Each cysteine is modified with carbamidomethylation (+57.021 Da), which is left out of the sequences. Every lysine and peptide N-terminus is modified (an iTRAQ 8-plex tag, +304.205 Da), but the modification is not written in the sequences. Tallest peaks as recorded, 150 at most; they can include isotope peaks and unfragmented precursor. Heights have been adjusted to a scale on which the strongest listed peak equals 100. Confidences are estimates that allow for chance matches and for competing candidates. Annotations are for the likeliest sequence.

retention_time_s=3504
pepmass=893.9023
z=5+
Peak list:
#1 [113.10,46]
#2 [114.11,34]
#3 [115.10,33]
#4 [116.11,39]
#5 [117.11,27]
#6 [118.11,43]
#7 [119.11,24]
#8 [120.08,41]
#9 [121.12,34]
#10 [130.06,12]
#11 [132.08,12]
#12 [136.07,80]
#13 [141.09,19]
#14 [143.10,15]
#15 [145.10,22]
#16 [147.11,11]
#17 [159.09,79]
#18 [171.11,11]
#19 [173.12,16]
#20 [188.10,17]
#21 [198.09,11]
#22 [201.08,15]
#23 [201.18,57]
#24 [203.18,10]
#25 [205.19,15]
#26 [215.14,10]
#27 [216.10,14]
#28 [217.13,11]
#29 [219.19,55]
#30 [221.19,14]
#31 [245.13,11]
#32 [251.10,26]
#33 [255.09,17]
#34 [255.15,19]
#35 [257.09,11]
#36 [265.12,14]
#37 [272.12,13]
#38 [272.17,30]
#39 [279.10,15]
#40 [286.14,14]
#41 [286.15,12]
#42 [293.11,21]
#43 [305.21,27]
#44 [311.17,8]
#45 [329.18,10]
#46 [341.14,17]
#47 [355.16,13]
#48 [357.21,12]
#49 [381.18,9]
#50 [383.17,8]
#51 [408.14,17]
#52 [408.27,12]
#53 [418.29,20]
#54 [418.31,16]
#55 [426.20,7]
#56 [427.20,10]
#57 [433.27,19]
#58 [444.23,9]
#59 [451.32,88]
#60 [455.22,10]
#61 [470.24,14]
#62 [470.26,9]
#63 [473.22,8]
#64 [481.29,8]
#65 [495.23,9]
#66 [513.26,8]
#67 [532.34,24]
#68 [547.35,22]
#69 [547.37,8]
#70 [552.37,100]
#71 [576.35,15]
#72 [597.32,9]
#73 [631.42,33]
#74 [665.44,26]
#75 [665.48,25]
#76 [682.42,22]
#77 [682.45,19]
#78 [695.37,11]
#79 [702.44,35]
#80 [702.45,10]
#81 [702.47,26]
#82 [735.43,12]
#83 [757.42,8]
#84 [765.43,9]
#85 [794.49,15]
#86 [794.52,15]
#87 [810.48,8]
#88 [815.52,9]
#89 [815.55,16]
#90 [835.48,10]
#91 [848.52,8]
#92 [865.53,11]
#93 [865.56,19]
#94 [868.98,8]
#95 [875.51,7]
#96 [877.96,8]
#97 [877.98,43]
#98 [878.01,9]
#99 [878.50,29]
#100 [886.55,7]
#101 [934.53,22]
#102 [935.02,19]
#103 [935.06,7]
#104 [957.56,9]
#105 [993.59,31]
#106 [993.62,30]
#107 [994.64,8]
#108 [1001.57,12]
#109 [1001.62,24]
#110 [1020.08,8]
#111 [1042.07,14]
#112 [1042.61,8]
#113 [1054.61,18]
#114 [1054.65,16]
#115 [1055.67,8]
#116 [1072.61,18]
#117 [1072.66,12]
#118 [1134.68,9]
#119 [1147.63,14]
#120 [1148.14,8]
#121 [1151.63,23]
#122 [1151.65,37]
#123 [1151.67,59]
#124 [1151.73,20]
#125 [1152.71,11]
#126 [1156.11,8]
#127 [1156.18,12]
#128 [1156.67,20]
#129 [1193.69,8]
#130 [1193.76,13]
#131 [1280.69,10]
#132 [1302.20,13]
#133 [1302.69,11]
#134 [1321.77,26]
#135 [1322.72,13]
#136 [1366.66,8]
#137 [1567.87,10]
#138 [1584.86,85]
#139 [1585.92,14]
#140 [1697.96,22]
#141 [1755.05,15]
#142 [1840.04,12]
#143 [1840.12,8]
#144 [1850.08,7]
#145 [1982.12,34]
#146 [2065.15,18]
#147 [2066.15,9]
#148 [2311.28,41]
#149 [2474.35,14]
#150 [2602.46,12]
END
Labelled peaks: 451.32 y1, 552.37 y2, 665.44 y3, 794.49 y4, 865.53 y5, 433.27 y5++, 993.59 y7, 1193.69 y9, 418.29 b1, 547.35 b2, 735.43 b7++, 1584.86 b8, 1697.96 b9, 877.98 b10++, 934.53 b11++, 1982.12 b12, 1042.07 b13++, 2311.28 b15, 1156.11 b15++, 2474.35 b16, 1302.20 b17++, 848.52 y5-NH3, 868.98 b10-H2O++, 2065.15 b13-H2O, 1147.63 b15-NH3++, 311.17 LNT-H2O internal, 329.18 LNT internal, 113.10 reporter, 114.11 reporter, 115.10 reporter, 116.11 reporter, 117.11 reporter, 118.11 reporter, 119.11 reporter, 121.12 reporter, 935.02 b11++ isotope, 1302.69 b17++ isotope, 2066.15 b13-H2O isotope
Putative IDs:
1. LENKNDFDLGLNTLDYEVWLGDVSIGAAELTK [almost certain, 99%]
Modifications: only the fixed ones; Formula: C180[13C]21H318N47[15N]3O63; Calculated monoisotopic mass: 4464.3832 Da; Intensity explained: 35%; Backbone bonds with an ion: 19 of 31; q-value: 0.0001; Source protein: Water stress and hypersensitive response domain-containing protein (Ahy_A07g031510, A0A445C427); Location: 207-238; Species: Arachis hypogaea; Measured neutral mass: 4464.475 Da; Residues the ladder does not order: N3-F7, L14-D15, V18-V23, S24-I25, G26-A27

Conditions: Material from Arachis hypogaea was analysed. Sample conditions: run type: fraction series; material: shell; extract: high-pH reversed-phase peptide fraction; itraq channels: mixed treatment conditions. Peptides were produced with trypsin as the protease. The instrument used was TripleTOF 5600.